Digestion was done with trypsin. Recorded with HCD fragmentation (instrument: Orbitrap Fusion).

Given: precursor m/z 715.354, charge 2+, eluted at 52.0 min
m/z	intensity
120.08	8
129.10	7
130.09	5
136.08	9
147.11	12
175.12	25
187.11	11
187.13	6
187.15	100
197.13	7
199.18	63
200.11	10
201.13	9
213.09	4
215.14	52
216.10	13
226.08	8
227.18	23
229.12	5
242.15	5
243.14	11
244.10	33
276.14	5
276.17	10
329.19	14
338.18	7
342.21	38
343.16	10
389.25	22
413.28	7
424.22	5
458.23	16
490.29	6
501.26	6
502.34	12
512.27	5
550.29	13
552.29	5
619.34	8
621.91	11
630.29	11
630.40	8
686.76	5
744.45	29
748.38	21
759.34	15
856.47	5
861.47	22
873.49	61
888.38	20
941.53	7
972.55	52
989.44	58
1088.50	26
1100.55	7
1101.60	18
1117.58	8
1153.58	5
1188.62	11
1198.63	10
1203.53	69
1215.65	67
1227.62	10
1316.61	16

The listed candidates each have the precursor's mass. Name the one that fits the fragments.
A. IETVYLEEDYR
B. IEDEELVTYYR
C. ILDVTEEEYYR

Pick C, ILDVTEEEYYR.

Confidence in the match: 0.99
Fragment ions:
136.08  imm. Y
175.12  y_1
199.18  a_2
227.18  b_2
338.18  y_2
342.21  b_3
501.26  y_3
630.29  y_4
759.34  y_5
888.38  y_6
989.44  y_7
1088.50  y_8
1203.53  y_9
1316.61  y_10